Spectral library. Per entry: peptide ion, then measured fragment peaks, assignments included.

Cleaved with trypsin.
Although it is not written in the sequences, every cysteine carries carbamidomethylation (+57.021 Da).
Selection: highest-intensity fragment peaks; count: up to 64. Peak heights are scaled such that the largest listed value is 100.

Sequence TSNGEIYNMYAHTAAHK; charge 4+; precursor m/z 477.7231
[136.0758,100] = immonium Y
[147.0451,2]
[147.1133,12] = y1
[159.0929,3]
[170.0927,5]
[172.0717,5] = internal NG
[175.1197,12]
[186.1241,10]
[189.0876,3] = b2
[197.1279,5]
[199.1070,3]
[204.1338,3]
[209.1050,3] = internal AH
[217.0992,3]
[218.0962,6]
[230.1154,10]
[233.1653,18]
[235.1077,5] = internal YA
[259.1029,3] = internal SNG
[260.1976,4]
[267.1160,7]
[277.1552,4] = internal IY
[278.1132,14] = internal YN
[284.1706,7] = y2
[301.1131,10] = internal NGE
[316.1264,4]
[332.6715,3]
[343.1264,3] = b4-NH3
[360.1541,5] = b4
[368.1944,4] = y7²⁺
[370.1307,4]
[371.1232,4]
[409.1529,6] = internal YNM
[431.7071,3]
[436.1468,4]
[440.7262,3] = y8-H2O²⁺
[449.7329,5] = y8²⁺
[454.1575,5]
[471.1862,5] = b5-H2O
[472.1693,5] = b5-NH3
[489.1943,14] = b5
[491.2517,3]
[496.2509,6]
[515.2551,3] = y9²⁺
[527.2930,12] = y5
[564.2759,3]
[567.2387,6]
[572.2712,17] = y10²⁺
[609.3301,4]
[623.8436,5]
[645.2890,4] = y11-NH3²⁺
[654.8158,4]
[662.3617,4]
[664.3502,13] = y6
[691.3688,6]
[692.3695,22]
[735.3782,20] = y7
[736.3953,5]
[781.5353,4]
[840.4307,5]
[898.4567,14] = y8
[899.4413,4]
[1118.1287,3]
[1123.4464,4]
Probability: 0.99

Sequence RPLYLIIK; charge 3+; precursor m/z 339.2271
[84.0815,15] = immonium K-NH3
[86.0972,100] = immonium L/I
[89.0604,1]
[91.0548,2]
[98.9762,2]
[101.1082,1] = immonium K
[119.0495,5]
[119.4578,1]
[120.0811,2]
[122.8319,1]
[128.7660,1]
[129.1024,19] = y1-H2O
[130.0866,17] = y1-NH3
[131.1302,1]
[136.0760,97] = immonium Y
[142.9905,1]
[147.1130,36] = y1
[157.1086,2]
[158.9967,6]
[161.6584,1]
[167.3410,1]
[177.0065,5]
[178.8731,1]
[178.9905,1]
[194.1290,1]
[195.1129,9]
[199.1808,30] = internal LI-CO
[213.3419,1]
[217.1070,3]
[227.1755,16] = internal LI
[237.1339,2] = b2-NH3
[242.1867,4] = y2-H2O
[243.1467,1]
[249.1599,7] = internal LY-CO
[254.1618,33] = b2
[260.1969,33] = y2
[277.1542,8] = internal LY
[290.1867,2]
[308.1973,2]
[321.2411,4]
[349.2350,8] = b3-H2O
[367.2455,70] = b3
[373.2821,23] = y3
[486.3671,17] = y4
[502.3148,16] = a4
[530.3085,34] = b4
[615.3959,2] = a5
[643.3932,6] = b5
[649.4338,3] = y5
[987.5464,1]
Probability: 0.99

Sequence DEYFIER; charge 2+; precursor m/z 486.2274
[70.0296,2]
[70.0660,5]
[72.0815,7]
[84.0451,14] = immonium E-H2O
[84.0814,6]
[86.0971,34] = immonium L/I
[88.0398,14] = a1
[91.0548,1]
[92.3514,1]
[98.0244,4]
[102.0553,11] = immonium E
[110.0715,4]
[116.0708,2]
[120.0811,17] = immonium F
[129.1022,8]
[130.0865,3]
[133.0610,1]
[136.0759,96] = immonium Y
[147.1131,4]
[153.0656,1]
[154.0501,2]
[157.0612,4]
[157.1336,7]
[158.0927,2] = y1-NH3
[172.0595,2]
[175.1190,30] = y1
[181.0609,32]
[182.0458,1]
[183.1129,1]
[185.0562,5]
[185.1294,1]
[199.0717,17]
[199.1800,1]
[200.0555,1]
[201.1232,2]
[215.1389,1] = internal IE-CO
[217.0821,100] = a2
[227.0655,1] = b2-H2O
[233.1657,5]
[243.1335,2] = internal IE
[245.0768,62] = b2
[246.1812,1]
[265.1189,2]
[269.1242,4]
[283.1441,16] = internal YF-CO
[286.1511,1] = y2-H2O
[287.1340,6] = y2-NH3
[304.1615,18] = y2
[311.1383,6] = internal YF
[313.0828,1]
[344.1234,2]
[362.1335,5]
[363.1189,1]
[364.1942,3] = y5²⁺
[400.2213,2] = y3-NH3
[408.1434,6] = b3
[417.2456,50] = y3
[511.2600,1]
[547.2883,1] = y4-NH3
[564.3146,82] = y4
[710.3534,1] = y5-NH3
[727.3781,33] = y5
[788.4482,1]
Probability: 0.99